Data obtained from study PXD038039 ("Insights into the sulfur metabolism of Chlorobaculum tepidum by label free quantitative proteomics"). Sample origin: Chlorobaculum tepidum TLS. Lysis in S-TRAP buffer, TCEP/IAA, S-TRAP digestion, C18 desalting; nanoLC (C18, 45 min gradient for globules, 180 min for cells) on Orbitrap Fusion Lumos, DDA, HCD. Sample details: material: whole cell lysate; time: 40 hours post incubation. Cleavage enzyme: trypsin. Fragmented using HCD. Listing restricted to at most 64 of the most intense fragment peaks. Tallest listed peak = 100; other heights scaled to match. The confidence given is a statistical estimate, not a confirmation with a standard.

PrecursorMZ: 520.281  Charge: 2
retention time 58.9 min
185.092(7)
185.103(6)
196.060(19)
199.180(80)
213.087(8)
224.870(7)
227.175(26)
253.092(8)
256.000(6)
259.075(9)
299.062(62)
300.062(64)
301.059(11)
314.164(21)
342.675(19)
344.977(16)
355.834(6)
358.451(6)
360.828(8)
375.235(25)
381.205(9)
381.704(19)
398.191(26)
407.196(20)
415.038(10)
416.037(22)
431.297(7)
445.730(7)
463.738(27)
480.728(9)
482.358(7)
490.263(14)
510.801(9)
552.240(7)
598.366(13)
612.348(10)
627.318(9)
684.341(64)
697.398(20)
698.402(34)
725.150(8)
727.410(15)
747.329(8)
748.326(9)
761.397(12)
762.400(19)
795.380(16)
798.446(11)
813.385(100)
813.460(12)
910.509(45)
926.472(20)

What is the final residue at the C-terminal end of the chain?
It is arginine (R).

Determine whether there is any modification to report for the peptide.
No modifications to list.

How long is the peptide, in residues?
It contains 9 residues.

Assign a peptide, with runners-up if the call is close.
LLEGHDLSR
Est. probability: 99%

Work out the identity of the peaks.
[(199.180, "a2"), (227.175, "b2"), (253.092, "int. HD"), (314.164, "y5^2+"), (342.675, "y6^2+"), (375.235, "y3"), (398.191, "y7-H2O^2+"), (407.196, "y7^2+"), (463.738, "y8^2+"), (490.263, "y4"), (627.318, "y5"), (684.341, "y6"), (795.380, "y7-H2O"), (813.385, "y7"), (926.472, "y8")]

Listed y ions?
y3, y4, y5, y6, y7 and y8.